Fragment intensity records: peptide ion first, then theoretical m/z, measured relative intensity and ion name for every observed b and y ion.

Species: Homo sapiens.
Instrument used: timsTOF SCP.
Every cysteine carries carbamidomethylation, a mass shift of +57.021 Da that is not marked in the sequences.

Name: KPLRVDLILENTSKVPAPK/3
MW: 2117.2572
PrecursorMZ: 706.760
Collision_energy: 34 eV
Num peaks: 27
226.1550 70 b2
244.1656 45 y2
315.2027 68 y3
355.2214 89 b6++
411.7634 76 b7++
412.2554 100 y4
414.2529 57 y8++
468.3055 66 b8++
471.2744 69 y9++
511.3239 44 y5
524.8475 70 b9++
535.7957 70 y10++
589.3688 50 b10++
639.4188 29 y6
696.9141 30 b12++
709.4355 81 b6
726.4509 47 y7
804.4776 63 b14++
822.5196 26 b7
827.4985 33 y8
854.0118 51 b15++
935.6036 34 b8
938.0568 30 b17++
941.5414 28 y9
947.0620 53 y17++
1048.6877 9 b9
1070.5841 32 y10

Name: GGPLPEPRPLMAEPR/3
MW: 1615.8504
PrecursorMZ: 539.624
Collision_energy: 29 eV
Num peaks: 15
212.1030 11 b3
272.1717 10 y2
325.1870 8 b4
401.2143 9 y3
407.2180 9 y7++
472.2514 7 y4
533.7949 30 y9++
598.3162 10 y10++
603.2919 9 y5
646.8427 100 y11++
648.3351 11 b7
703.3846 14 y12++
716.3760 7 y6
751.9110 15 y13++
813.4287 6 y7

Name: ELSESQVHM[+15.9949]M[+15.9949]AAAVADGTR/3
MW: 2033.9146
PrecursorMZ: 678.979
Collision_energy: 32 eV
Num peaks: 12
333.1881 45 y3
519.2521 60 y5
618.3206 78 y6
631.7844 100 y12++
689.3577 31 y7
745.3480 45 y14++
760.3948 34 y8
788.8640 38 y15++
794.3607 80 b15++
831.4319 55 y9
896.9012 64 y17++
978.4673 56 y10

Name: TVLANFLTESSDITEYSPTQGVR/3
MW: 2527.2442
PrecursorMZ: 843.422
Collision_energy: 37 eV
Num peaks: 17
314.2074 52 b3
329.1876 100 y6++
331.2088 45 y3
385.2445 41 b4
499.2875 83 b5
560.3151 60 y5
646.3559 36 b6
657.3679 58 y6
744.3999 46 y7
759.4399 86 b7
860.4876 29 b8
885.4130 76 y16++
907.4632 49 y8
989.5302 29 b9
1036.5059 36 y9
1137.5535 28 y10
1278.6212 49 b12

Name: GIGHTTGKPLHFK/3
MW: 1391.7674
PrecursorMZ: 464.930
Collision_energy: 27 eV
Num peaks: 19
294.1812 25 y2
321.1921 69 y5++
365.1932 53 b4
425.2325 51 b9++
431.2401 88 y3
464.2742 46 y8++
466.2408 34 b5
514.7980 49 y9++
544.3242 54 y4
550.3040 61 b11++
567.2885 57 b6
583.3275 74 y10++
611.8382 100 y11++
624.3100 50 b7
641.3770 60 y5
752.4050 24 b8
769.4719 27 y6
826.4934 22 y7
1028.5887 52 y9

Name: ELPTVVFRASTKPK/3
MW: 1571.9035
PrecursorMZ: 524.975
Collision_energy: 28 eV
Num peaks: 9
243.1339 32 b2
372.2605 28 y3
394.2429 69 y7++
467.7771 43 y8++
517.3113 100 y9++
566.8455 28 y10++
617.3693 70 y11++
665.8957 72 y12++
934.5469 38 y8

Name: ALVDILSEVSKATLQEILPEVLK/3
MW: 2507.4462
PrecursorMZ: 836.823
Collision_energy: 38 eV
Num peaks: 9
399.2238 17 b4
512.3079 91 b5
585.3607 72 y5
625.3920 31 b6
698.4447 55 y6
811.5287 8 y7
834.5007 100 y15++
940.5714 52 y8
1113.1356 57 y20++

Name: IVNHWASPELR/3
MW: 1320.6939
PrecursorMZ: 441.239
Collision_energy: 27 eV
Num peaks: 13
257.6528 69 y4++
288.2030 67 y2
417.2456 63 y3
464.2616 76 b4
498.2565 100 y8++
514.2984 76 y4
601.3304 90 y5
604.8122 83 y10++
650.3409 17 b5
672.3675 86 y6
721.3780 60 b6
858.4468 59 y7
995.5057 71 y8

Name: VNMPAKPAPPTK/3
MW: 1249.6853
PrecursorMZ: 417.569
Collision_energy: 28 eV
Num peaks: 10
345.1591 44 b3
345.2133 60 y3
442.2660 100 y4
453.7740 33 y9++
513.3031 11 y5
576.3157 15 y11++
610.3559 56 y6
738.4509 16 y7
809.4880 36 y8
906.5407 30 y9

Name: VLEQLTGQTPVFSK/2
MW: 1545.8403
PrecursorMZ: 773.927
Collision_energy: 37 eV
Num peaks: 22
213.1598 23 b2
234.1448 17 y2
342.2024 65 b3
381.2133 48 y3
470.2609 72 b4
480.2816 16 y4
577.3344 79 y5
583.3450 63 b5
678.3821 24 y6
684.3926 17 b6
741.4141 8 b7
806.4407 18 y7
863.4622 71 y8
869.4727 16 b8
964.5098 100 y9
970.5204 27 b9
1067.5731 8 b10
1077.5939 50 y10
1166.6416 9 b11
1205.6525 14 y11
1313.7100 14 b12
1334.6951 10 y12

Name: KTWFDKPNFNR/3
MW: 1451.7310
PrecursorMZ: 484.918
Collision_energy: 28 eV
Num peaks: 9
416.2292 53 b3
519.2618 82 y8++
550.2732 45 y4
563.2977 51 b4
612.3015 100 y9++
647.3260 79 y5
662.8253 65 y10++
775.4210 40 y6
890.4479 60 y7

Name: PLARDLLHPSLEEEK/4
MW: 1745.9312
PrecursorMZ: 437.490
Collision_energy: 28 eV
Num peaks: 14
405.1980 51 y3
416.2083 100 y7++
458.7718 66 b8++
534.2406 51 y4
550.8142 78 b10++
553.3093 65 b5
597.8219 7 y10++
647.3246 40 y5
666.3933 69 b6
671.8775 68 b12++
734.3567 66 y6
779.4774 87 b7
831.4094 42 y7
916.5363 33 b8

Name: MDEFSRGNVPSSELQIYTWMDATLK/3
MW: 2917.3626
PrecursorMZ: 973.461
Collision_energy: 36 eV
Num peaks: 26
260.1969 52 y2
361.2445 43 y3
432.2816 47 y4
469.1953 40 b8++
547.3086 100 y5
567.2559 48 b10++
678.3491 63 y6
685.3447 23 y11++
718.8091 67 b13++
766.3188 61 b6
775.3512 44 b14++
839.3805 72 b15++
864.4284 24 y7
895.9225 49 b16++
937.3832 23 b8
941.9664 44 y16++
965.4761 27 y8
977.4542 30 b17++
991.5006 46 y17++
1027.9780 38 b18++
1036.4517 35 b9
1128.5394 21 y9
1241.6235 16 y10
1307.5685 43 b12
1330.0938 5 b23++
1369.6820 53 y11

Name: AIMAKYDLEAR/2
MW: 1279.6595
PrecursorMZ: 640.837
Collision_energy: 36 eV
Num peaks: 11
246.1561 48 y2
316.1689 74 b3
387.2061 42 b4
488.2827 100 y4
603.3097 15 y5
678.3643 38 b6
766.3730 92 y6
793.3913 67 b7
894.4680 49 y7
965.5051 73 y8
1096.5455 5 y9